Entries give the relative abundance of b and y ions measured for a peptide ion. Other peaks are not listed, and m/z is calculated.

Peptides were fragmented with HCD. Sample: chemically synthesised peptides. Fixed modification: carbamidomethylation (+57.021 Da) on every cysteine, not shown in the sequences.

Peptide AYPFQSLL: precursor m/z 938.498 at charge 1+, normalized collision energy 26
235.108 / 2 b2
332.160 / 3 b3
460.277 / 9 y4
479.229 / 3 b4
607.287 / 12 b5
694.320 / 13 b6
704.398 / 100 y6
807.404 / 20 b7
867.461 / 3 y7

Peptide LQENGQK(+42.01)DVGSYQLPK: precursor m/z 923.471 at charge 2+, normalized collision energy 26
147.113 / 4 y1
242.150 / 47 b2
244.166 / 100 y2
357.250 / 23 y3
371.193 / 21 b3
485.235 / 7 b4
485.308 / 11 y4
542.257 / 8 b5
648.372 / 14 y5
670.315 / 9 b6
735.404 / 12 y6
738.378 / 8 y13^2
792.425 / 78 y7
801.892 / 2 b14^2
802.899 / 19 y14^2
840.421 / 12 b7
866.929 / 11 y15^2
891.493 / 37 y8
955.448 / 10 b8
1006.520 / 56 y9
1054.516 / 17 b9
1176.626 / 48 y10
1198.570 / 3 b11
1304.684 / 9 y11
1361.706 / 33 y12
1475.749 / 29 y13
1489.692 / 3 b13
1602.776 / 13 b14
1604.792 / 25 y14

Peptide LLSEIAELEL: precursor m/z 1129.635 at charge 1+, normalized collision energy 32
227.175 / 72 b2
314.207 / 24 b3
374.229 / 8 y3
443.250 / 100 b4
627.371 / 29 b6
756.414 / 34 b7
869.498 / 9 b8

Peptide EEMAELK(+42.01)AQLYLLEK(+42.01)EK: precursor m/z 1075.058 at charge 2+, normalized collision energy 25
147.113 / 2 y1
259.092 / 16 b2
276.155 / 8 y2
390.133 / 9 b3
446.261 / 29 y3
461.170 / 14 b4
575.304 / 39 y4
590.213 / 24 b5
688.388 / 32 y5
703.297 / 22 b6
801.472 / 30 y6
873.402 / 29 b7
944.439 / 22 b8
964.535 / 51 y7
1072.498 / 12 b9
1077.619 / 33 y8
1185.582 / 17 b10
1205.678 / 55 y9
1276.715 / 100 y10
1348.645 / 11 b11
1446.820 / 61 y11
1461.729 / 4 b12
1559.904 / 27 y12
1688.947 / 13 y13

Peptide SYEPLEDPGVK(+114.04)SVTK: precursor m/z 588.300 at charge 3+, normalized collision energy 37
147.113 / 16 y1
248.160 / 22 y2
251.103 / 55 b2
347.229 / 6 y3
380.145 / 6 b3
388.237 / 1 y6^2
434.261 / 23 y4
465.274 / 46 y8^2
477.198 / 1 b4
522.788 / 3 y9^2
676.399 / 37 y5
692.378 / 5 y12^2
775.467 / 10 y6
832.489 / 20 y7
929.541 / 100 y8
1044.568 / 15 y9
1173.611 / 12 y10
1286.695 / 6 y11

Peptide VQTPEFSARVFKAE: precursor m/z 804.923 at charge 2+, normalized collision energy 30
148.060 / 2 y1
219.098 / 6 y2
228.134 / 100 b2
329.182 / 41 b3
347.193 / 12 y3
494.261 / 3 y4
527.788 / 2 y9^2
592.309 / 2 y10^2
593.329 / 1 y5
631.830 / 2 b11^2
640.835 / 43 y11^2
691.359 / 29 y12^2
731.396 / 8 b13^2
749.430 / 2 y6
755.388 / 2 y13^2
820.468 / 4 y7
907.500 / 10 y8
1054.568 / 10 y9
1115.584 / 2 b10
1183.611 / 5 y10
1262.653 / 4 b11
1280.663 / 58 y11
1381.711 / 21 y12

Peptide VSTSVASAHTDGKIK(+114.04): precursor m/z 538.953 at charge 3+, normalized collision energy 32
131.081 / 1 y1^2
187.108 / 46 b2
261.156 / 59 y1
288.155 / 5 b3
374.240 / 32 y2
375.187 / 5 b4
456.749 / 24 y7^2
474.256 / 5 b5
492.267 / 11 y8^2
502.335 / 5 y3
535.783 / 28 y9^2
559.356 / 24 y4
571.302 / 100 y10^2
620.836 / 53 y11^2
664.352 / 82 y12^2
674.383 / 21 y5
677.852 / 12 b14^2
714.876 / 83 y13^2
758.392 / 86 y14^2
775.431 / 47 y6
912.490 / 43 y7
941.469 / 2 b10
983.527 / 15 y8
1070.559 / 19 y9
1141.596 / 23 y10

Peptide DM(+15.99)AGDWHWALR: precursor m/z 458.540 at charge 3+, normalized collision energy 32
175.119 / 26 y1
263.070 / 18 b2
288.203 / 11 y2
341.693 / 30 y5^2
359.240 / 36 y3
434.732 / 22 y6^2
492.246 / 5 y7^2
520.757 / 31 y8^2
545.319 / 100 y4
556.275 / 38 y9^2
682.378 / 37 y5
868.458 / 5 y6

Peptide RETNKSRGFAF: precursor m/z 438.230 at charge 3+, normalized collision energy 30
166.086 / 100 y1
237.123 / 13 y2
286.151 / 8 b2
358.688 / 2 b6^2
387.199 / 11 b3
406.724 / 3 y7^2
436.738 / 6 b7^2
465.249 / 9 b8^2
501.242 / 11 b4
538.783 / 45 b9^2
574.302 / 99 b10^2
597.314 / 4 y5
629.337 / 2 b5
684.346 / 20 y6
812.441 / 2 y7

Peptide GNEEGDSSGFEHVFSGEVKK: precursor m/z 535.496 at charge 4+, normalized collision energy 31
147.113 / 26 y1
172.072 / 37 b2
187.642 / 1 y3^2
275.208 / 10 y2
280.674 / 2 y5^2
301.114 / 18 b3
324.190 / 2 y6^2
374.276 / 9 y3
397.724 / 3 y7^2
430.157 / 5 b4
436.231 / 2 y11^3
455.238 / 3 y12^3
484.249 / 5 y13^3
513.260 / 7 y14^3
515.788 / 17 y9^2
560.340 / 8 y5
580.309 / 14 y10^2
653.843 / 23 y11^2
682.354 / 100 y12^2
725.870 / 58 y13^2
769.386 / 39 y14^2
794.441 / 27 y7
826.899 / 5 y15^2
855.410 / 13 y16^2
893.509 / 11 y8
1030.568 / 5 y9
1159.611 / 1 y10

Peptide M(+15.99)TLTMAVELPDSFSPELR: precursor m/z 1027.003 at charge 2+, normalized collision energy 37
175.119 / 29 y1
249.090 / 60 b2
288.203 / 38 y2
362.174 / 24 b3
463.222 / 12 b4
514.298 / 21 y4
594.263 / 3 b5
601.330 / 14 y5
645.322 / 2 y11^2
665.300 / 3 b6
748.399 / 5 y6
835.431 / 100 y7
950.458 / 6 y8
1047.510 / 94 y9
1160.595 / 37 y10
1289.637 / 36 y11
1388.706 / 24 y12
1459.743 / 29 y13
1590.783 / 15 y14
1691.831 / 10 y15
1804.915 / 3 y16

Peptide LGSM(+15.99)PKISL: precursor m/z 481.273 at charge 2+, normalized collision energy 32
132.102 / 38 y1
171.113 / 28 b2
219.134 / 46 y2
258.145 / 16 b3
279.186 / 2 y5^2
315.668 / 2 b6^2
332.218 / 4 y3
352.704 / 5 y6^2
396.220 / 3 y7^2
405.180 / 14 b4
415.726 / 15 b8^2
424.731 / 1 y8^2
460.313 / 8 y4
557.366 / 100 y5
704.401 / 9 y6
743.412 / 11 b7
791.433 / 11 y7
830.444 / 13 b8
848.455 / 44 y8